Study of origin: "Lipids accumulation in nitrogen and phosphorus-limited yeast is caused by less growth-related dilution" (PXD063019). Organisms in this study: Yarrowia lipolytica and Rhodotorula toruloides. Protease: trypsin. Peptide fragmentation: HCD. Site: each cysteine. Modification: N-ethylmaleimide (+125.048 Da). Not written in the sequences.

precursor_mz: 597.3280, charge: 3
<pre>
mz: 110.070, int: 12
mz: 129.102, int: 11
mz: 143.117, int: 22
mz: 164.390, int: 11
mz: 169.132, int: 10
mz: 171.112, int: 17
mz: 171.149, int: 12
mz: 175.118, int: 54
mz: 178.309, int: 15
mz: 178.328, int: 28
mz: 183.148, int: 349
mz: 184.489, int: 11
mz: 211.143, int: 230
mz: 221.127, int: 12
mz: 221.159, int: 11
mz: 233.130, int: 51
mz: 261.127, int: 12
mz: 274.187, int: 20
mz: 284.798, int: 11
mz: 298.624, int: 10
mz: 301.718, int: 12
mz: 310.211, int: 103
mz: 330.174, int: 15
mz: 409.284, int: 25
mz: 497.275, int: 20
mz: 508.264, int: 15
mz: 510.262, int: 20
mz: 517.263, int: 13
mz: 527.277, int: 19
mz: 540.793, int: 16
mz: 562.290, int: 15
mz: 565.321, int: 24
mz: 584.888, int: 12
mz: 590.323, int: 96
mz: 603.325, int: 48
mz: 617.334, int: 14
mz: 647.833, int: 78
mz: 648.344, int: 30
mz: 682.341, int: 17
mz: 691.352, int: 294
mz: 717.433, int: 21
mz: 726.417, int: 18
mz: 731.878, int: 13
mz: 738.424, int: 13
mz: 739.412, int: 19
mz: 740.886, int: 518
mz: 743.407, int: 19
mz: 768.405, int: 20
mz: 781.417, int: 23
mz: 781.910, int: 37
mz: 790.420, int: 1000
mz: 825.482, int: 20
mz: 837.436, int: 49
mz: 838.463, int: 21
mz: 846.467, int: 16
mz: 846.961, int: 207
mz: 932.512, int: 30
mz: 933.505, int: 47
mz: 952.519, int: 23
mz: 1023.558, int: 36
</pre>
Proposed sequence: PIVVSDVSRPHPMTVR
Est. probability: 99%
PTMs: none
Molecular formula: C78H132N24O22S
Theoretical neutral mass: 1788.9669 Da
Error: -2.6 ppm
Bond coverage: 12 of 15
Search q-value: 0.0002
Measured neutral mass: 1788.962 Da
Peptide ends: one end was not made by the enzyme
Peak assignments:
110.070	immonium H
175.118	y_1
183.148	a_2
211.143	b_2
274.187	y_2
310.211	b_3
409.284	b_4
497.275	y_8++
540.793	y_9++
590.323	y_10++
603.325	y_5
647.833	y_11++
682.341	y_12-H2O++
691.352	y_12++
731.878	y_13-H2O++
740.886	y_13++
781.417	y_14-H2O++
781.910	y_14-NH3++
790.420	y_14++
837.436	y_7
846.961	y_15++